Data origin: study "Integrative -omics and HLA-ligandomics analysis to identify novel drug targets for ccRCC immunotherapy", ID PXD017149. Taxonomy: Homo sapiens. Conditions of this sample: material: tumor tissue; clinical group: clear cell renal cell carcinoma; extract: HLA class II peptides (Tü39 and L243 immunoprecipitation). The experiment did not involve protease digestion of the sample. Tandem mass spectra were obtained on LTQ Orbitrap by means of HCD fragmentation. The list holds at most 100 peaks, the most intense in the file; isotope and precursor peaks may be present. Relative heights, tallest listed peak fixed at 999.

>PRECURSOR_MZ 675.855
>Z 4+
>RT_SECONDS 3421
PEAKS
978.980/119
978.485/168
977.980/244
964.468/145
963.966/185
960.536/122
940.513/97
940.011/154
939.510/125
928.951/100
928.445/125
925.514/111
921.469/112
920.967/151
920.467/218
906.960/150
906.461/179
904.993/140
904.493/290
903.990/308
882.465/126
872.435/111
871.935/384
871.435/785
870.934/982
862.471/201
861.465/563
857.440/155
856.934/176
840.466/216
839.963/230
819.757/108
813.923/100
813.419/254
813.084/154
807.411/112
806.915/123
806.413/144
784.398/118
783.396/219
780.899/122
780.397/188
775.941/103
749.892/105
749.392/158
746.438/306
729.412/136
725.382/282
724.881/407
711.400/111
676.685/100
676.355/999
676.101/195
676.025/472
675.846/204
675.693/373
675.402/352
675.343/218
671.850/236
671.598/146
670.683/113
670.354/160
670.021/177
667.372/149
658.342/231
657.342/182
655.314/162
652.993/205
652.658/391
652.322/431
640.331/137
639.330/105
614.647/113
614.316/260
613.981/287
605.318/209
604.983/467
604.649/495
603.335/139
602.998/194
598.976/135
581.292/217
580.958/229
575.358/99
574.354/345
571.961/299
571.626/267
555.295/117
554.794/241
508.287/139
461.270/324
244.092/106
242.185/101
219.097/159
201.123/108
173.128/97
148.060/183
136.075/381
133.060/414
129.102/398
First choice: DQPRSAPSLRPKDYEVDATLKSLN
Chance of being right: 0.99
Alternatives: none found
PTMs: none | Elemental formula: C116H190N34O40 | Calculated mass: 2699.3879 Da | Share of listed intensity explained: 48% | Cleavages seen: 12 of 23 | Species: Homo sapiens | Precursor neutral mass: 2699.391 Da | Stretches of unproven order: D1-Q2, P3-A6, P7-R10, P11-K12, A18-T19, K21-L23
Marked peaks:
mz,ion
133.060,y1
461.270,y4
574.354,y5
746.438,y7
861.465,y8
960.536,y9
244.092,b2
655.314,b6
554.794,b10 2+
667.372,b12 2+
724.881,b13 2+
806.413,b14 2+
870.934,b15 2+
580.958,b15 3+
920.467,b16 2+
613.981,b16 3+
977.980,b17 2+
652.322,b17 3+
729.412,y7-NH3
671.598,p-NH3 4+
173.128,internal-SL-CO
201.123,internal-SL
242.185,internal-LK
136.075,imm. Y
555.295,b10 2+ isotope
575.358,y5 isotope
581.292,b15 3+ isotope
614.316,b16 3+ isotope
614.647,b16 3+ 2nd isotope
652.658,b17 3+ isotope
652.993,b17 3+ 2nd isotope
671.850,p-NH3 4+ isotope
725.382,b13 2+ isotope
806.915,b14 2+ isotope
807.411,b14 2+ 2nd isotope
862.471,y8 isotope
871.435,b15 2+ isotope
871.935,b15 2+ 2nd isotope
872.435,b15 2+ 3rd isotope
920.967,b16 2+ isotope
921.469,b16 2+ 2nd isotope
978.485,b17 2+ isotope
978.980,b17 2+ 2nd isotope